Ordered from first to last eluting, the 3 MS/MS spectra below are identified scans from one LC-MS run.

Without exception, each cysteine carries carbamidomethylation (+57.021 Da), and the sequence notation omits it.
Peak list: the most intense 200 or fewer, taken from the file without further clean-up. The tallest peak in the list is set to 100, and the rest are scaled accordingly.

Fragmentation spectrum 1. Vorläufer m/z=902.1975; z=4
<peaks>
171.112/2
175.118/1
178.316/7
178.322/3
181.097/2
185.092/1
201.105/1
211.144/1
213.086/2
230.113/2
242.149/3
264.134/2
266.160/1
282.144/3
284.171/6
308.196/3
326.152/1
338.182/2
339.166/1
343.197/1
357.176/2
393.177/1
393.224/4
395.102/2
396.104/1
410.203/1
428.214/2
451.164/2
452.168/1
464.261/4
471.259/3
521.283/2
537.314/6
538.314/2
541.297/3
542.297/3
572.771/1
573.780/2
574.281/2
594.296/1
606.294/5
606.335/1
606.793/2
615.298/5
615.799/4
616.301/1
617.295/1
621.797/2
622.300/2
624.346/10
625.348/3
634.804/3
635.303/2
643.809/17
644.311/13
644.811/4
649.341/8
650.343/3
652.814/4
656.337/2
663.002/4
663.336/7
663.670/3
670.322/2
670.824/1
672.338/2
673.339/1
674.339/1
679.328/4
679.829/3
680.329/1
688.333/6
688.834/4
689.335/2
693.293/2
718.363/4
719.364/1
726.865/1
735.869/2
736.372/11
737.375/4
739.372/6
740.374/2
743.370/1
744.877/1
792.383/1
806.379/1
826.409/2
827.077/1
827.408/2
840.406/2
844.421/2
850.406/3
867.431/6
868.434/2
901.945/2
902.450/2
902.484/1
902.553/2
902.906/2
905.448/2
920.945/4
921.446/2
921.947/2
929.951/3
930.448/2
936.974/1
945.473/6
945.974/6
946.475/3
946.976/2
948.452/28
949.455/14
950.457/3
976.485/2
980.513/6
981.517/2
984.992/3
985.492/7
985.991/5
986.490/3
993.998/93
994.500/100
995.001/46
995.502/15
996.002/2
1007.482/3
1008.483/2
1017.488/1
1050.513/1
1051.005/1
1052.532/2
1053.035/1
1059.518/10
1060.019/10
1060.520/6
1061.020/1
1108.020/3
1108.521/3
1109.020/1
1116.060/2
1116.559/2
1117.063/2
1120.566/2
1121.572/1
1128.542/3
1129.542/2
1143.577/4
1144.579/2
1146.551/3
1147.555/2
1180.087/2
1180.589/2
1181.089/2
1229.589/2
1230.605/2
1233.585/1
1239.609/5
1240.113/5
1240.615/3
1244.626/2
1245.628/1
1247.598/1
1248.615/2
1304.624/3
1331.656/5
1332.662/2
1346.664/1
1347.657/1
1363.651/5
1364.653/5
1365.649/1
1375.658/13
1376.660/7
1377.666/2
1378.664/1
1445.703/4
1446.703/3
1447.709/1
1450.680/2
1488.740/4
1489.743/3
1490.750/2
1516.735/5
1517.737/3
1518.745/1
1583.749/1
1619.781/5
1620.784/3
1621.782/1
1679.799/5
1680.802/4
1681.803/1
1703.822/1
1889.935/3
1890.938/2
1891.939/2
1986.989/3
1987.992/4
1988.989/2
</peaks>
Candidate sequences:
1) [+43.0058]-VIHAGQSPDPTTGALMPPIYANSTYLQDSPGVHK (confidence 0.85)
2) anything else (confidence 0.15)
Marked peaks: 185.09 SP internal, 211.14 PI internal, 213.09 PD internal, 230.11 TGA internal, 242.15 LQ internal, 266.16 y(2)-18, 284.17 y(2), 308.20 PPI internal, 326.15 MPP internal, 343.20 TGAL internal, 357.18 LQD internal, 393.22 b(3), 428.21 PTTGA internal, 464.26 b(4), 471.26 PPIY internal, 521.28 b(5), 537.31 y(5), 538.31 y(5)+i, 541.30 PTTGAL internal, 542.30 PPIYA internal, 573.78 b(11)^2, 574.28 b(11)^2+i, 606.34 y(6)-18, 615.30 b(12)-18^2, 615.80 b(12)-18^2+i, 616.30 b(12)-18^2+2i, 624.35 y(6), 625.35 y(6)+i, 643.81 b(13)-18^2, 644.31 b(13)-18^2+i, 644.81 b(13)-18^2+2i, 649.34 b(6), 650.34 b(6)+i, 652.81 b(13)^2, 656.34 PPIYAN internal, 663.00 y(18)^3, 663.34 y(18)^3+i, 663.67 y(18)^3+2i, 679.33 b(14)-18^2, 679.83 b(14)-18^2+i, 680.33 b(14)-18^2+2i, 688.33 b(14)^2, 688.83 b(14)^2+i, 689.34 b(14)^2+2i, 718.36 b(7)-18, 719.36 b(7)-18+i, 735.87 b(15)-18^2, 736.37 b(7), 737.38 b(7)+i, 739.37 y(7), 740.37 y(7)+i, 744.88 b(15)^2, 840.41 y(15)^2, 850.41 y(8)-17, 867.43 y(8), 868.43 y(8)+i, 945.47 y(17)^2, 945.97 y(17)^2+i, 946.48 y(17)^2+2i, 946.98 y(17)^2+3i, 948.45 b(9), 949.46 b(9)+i, 950.46 b(9)+2i, 980.51 y(9), 981.52 y(9)+i, 984.99 y(18)-18^2, 985.49 y(18)-17^2, 985.99 y(18)-17^2+i, 986.49 y(18)-17^2+2i, 994.00 y(18)^2, 994.50 y(18)^2+i, 995.00 y(18)^2+2i, 995.50 y(18)^2+3i, 1050.51 y(19)-18^2, 1059.52 y(19)^2, 1060.02 y(19)^2+i, 1060.52 y(19)^2+2i, 1061.02 y(19)^2+3i, 1116.06 y(20)^2, 1116.56 y(20)^2+i, 1117.06 y(20)^2+2i, 1128.54 b(11)-18, 1129.54 b(11)-18+i, 1143.58 y(10), 1144.58 y(10)+i, 1146.55 b(11), 1147.56 b(11)+i, 1180.09 y(22)^2, 1180.59 y(22)^2+i, 1181.09 y(22)^2+2i, 1229.59 b(12)-18, 1244.63 y(11), 1245.63 y(11)+i, 1247.60 b(12), 1304.62 b(13), 1331.66 y(12), 1332.66 y(12)+i, 1347.66 a(14), 1375.66 b(14), 1376.66 b(14)+i, 1377.67 b(14)+2i, 1378.66 b(14)+3i, 1445.70 y(13), 1446.70 y(13)+i, 1447.71 y(13)+2i, 1488.74 b(15), 1489.74 b(15)+i, 1490.75 b(15)+2i, 1516.74 y(14), 1517.74 y(14)+i, 1518.75 y(14)+2i, 1583.75 b(30)^2, 1619.78 b(16), 1620.78 b(16)+i, 1621.78 b(16)+2i, 1679.80 y(15), 1680.80 y(15)+i, 1681.80 y(15)+2i, 1889.94 y(17), 1890.94 y(17)+i, 1891.94 y(17)+2i, 1986.99 y(18), 1987.99 y(18)+i, 1988.99 y(18)+2i

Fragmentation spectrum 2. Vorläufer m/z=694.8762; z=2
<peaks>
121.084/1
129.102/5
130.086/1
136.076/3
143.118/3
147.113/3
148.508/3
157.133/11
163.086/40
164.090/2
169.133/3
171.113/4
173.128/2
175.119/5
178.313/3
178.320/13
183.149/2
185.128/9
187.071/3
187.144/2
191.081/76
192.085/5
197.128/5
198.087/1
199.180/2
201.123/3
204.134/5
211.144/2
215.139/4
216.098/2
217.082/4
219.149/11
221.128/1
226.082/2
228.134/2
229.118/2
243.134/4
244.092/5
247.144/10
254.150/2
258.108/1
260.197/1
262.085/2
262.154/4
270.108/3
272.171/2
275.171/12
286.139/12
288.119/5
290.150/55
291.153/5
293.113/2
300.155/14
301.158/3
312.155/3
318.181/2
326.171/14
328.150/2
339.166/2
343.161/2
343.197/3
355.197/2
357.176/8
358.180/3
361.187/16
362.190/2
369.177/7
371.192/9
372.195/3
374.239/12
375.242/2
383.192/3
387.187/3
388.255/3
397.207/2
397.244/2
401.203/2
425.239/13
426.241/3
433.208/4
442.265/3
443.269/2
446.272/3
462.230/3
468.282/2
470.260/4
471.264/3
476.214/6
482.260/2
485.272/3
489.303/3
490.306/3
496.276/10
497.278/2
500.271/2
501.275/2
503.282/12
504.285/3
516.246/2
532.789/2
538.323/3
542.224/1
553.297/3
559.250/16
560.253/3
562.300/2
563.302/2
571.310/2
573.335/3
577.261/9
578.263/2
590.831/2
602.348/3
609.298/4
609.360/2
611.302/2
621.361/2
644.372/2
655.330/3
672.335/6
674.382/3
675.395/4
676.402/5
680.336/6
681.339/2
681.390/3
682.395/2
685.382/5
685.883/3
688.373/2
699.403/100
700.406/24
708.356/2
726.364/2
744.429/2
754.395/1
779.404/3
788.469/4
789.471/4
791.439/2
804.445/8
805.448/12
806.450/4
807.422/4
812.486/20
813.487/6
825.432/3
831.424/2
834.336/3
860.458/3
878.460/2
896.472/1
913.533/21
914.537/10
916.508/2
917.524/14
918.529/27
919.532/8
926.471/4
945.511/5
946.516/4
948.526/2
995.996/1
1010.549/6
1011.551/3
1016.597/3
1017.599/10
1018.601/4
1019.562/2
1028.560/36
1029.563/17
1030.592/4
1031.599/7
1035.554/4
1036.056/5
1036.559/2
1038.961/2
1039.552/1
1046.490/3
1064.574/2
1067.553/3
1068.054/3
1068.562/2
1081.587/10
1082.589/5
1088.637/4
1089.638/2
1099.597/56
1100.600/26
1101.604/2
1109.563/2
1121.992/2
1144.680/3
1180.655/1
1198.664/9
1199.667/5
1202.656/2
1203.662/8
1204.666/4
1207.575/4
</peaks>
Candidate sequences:
1) [+43.0058]-FVADTLPVEVAGK (confidence 0.85)
2) anything else (confidence 0.15)
Marked peaks: 129.10 y(1)-18, 130.09 y(1)-17, 143.12 VA-28 internal, 147.11 y(1), 163.09 a(1), 164.09 a(1)+i, 169.13 PV-28 internal, 171.11 VA internal, 183.15 LP-28 internal, 187.07 AD internal, 187.14 TL-28 internal, 191.08 b(1), 192.09 b(1)+i, 197.13 PV internal, 201.12 VE-28 internal, 204.13 y(2), 211.14 LP internal, 215.14 TL internal, 217.08 DT internal, 228.13 VAG internal, 229.12 VE internal, 262.15 a(2), 270.11 ADT-18 internal, 275.17 y(3), 286.14 VAD internal, 288.12 ADT internal, 290.15 b(2), 291.15 b(2)+i, 300.16 EVA internal, 301.16 EVA internal+i, 326.17 PVE internal, 357.18 EVAG internal, 358.18 EVAG internal+i, 361.19 b(3), 362.19 b(3)+i, 374.24 y(4), 375.24 y(4)+i, 387.19 VADT internal, 401.20 ADTL internal, 425.24 PVEV internal, 426.24 PVEV internal+i, 476.21 b(4), 485.27 y(5)-18, 496.28 PVEVA internal, 497.28 PVEVA internal+i, 503.28 y(5), 504.29 y(5)+i, 553.30 PVEVAG internal, 559.25 b(5)-18, 560.25 b(5)-18+i, 577.26 b(5), 578.26 b(5)+i, 590.83 y(12)-18^2, 602.35 y(6), 672.34 b(6)-18, 681.39 y(7)-18, 682.40 y(7)-18+i, 699.40 y(7), 700.41 y(7)+i, 812.49 y(8), 813.49 y(8)+i, 913.53 y(9), 914.54 y(9)+i, 1010.55 y(10)-18, 1011.55 y(10)-18+i, 1028.56 y(10), 1029.56 y(10)+i, 1081.59 y(11)-18, 1082.59 y(11)-18+i, 1099.60 y(11), 1100.60 y(11)+i, 1101.60 y(11)+2i, 1180.66 y(12)-18, 1198.66 y(12), 1199.67 y(12)+i

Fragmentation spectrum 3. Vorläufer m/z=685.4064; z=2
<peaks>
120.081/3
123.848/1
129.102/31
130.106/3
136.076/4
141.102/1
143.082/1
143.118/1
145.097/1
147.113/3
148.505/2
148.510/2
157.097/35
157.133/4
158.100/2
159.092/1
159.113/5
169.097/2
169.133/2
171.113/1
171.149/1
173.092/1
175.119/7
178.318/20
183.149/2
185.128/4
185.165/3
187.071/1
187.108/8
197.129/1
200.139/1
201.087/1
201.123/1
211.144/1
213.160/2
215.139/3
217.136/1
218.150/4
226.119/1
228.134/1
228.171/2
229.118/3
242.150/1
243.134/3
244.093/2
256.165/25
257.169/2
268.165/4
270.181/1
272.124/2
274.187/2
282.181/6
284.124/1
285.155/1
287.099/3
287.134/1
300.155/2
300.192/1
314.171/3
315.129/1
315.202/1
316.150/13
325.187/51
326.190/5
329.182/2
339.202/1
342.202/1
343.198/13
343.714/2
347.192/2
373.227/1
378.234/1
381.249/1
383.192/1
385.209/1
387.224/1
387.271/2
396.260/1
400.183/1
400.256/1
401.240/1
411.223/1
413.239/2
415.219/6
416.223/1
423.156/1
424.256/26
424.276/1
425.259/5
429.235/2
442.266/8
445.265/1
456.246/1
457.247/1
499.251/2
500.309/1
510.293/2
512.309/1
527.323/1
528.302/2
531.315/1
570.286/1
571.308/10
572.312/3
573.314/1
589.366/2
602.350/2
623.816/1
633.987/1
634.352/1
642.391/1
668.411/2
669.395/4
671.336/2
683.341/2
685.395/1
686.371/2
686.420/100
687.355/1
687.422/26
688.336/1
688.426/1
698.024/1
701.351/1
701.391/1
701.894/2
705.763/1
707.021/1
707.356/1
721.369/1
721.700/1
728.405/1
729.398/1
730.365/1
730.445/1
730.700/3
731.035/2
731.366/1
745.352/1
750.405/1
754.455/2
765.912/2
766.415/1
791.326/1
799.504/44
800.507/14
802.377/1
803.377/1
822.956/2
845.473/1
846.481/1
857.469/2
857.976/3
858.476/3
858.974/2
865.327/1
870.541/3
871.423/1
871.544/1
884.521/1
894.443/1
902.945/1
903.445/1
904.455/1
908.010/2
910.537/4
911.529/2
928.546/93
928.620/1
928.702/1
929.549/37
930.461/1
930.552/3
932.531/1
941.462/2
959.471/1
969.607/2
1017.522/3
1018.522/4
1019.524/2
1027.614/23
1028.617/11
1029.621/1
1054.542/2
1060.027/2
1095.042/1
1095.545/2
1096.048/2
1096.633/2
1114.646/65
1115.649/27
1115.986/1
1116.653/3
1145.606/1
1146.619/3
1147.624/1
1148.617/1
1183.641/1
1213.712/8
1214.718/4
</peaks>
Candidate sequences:
1) [+43.0058]-LVSVELPTTIVR (confidence 0.90)
Marked peaks: 129.10 a(1), 130.11 a(1)+i, 157.10 b(1), 158.10 b(1)+i, 159.11 VS-28 internal, 169.10 VS-18 internal, 175.12 y(1), 183.15 LP-28 internal, 185.17 IV-28 internal, 187.11 VS internal, 197.13 TI-18 internal, 201.12 VE-28 internal, 211.14 LP internal, 213.16 IV internal, 215.14 TI internal, 228.17 a(2), 229.12 VE internal, 243.13 EL internal, 256.17 b(2), 257.17 b(2)+i, 274.19 y(2), 300.16 PTT internal, 315.20 a(3), 316.15 SVE internal, 325.19 b(3)-18, 326.19 b(3)-18+i, 342.20 VEL internal, 343.20 b(3), 343.71 y(6)^2, 387.27 y(3), 400.26 y(7)^2, 413.24 LPTT internal, 415.22 VSVE internal, 416.22 VSVE internal+i, 424.26 b(4)-18, 425.26 b(4)-18+i, 429.24 SVEL internal, 442.27 b(4), 512.31 PTTIV internal, 571.31 b(5), 572.31 b(5)+i, 573.31 b(5)+2i, 589.37 y(5), 668.41 y(6)-18, 669.40 y(6)-17, 799.50 y(7), 800.51 y(7)+i, 910.54 y(8)-18, 928.55 y(8), 929.55 y(8)+i, 930.55 y(8)+2i, 1027.61 y(9), 1028.62 y(9)+i, 1029.62 y(9)+2i, 1096.63 b(10), 1114.65 y(10), 1115.65 y(10)+i, 1116.65 y(10)+2i, 1213.71 y(11), 1214.72 y(11)+i

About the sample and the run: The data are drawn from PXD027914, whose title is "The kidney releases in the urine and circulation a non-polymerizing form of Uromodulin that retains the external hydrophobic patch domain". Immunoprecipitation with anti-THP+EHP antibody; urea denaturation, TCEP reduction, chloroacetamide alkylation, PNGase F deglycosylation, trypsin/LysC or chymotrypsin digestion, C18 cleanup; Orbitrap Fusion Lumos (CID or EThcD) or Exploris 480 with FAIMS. Recorded for this sample: organism: Homo sapiens; method: Orbitrap Fusion Lumos, trypsin digest, EThcD. Digestion of the proteins employed trypsin. Which fragmentation method? HCD.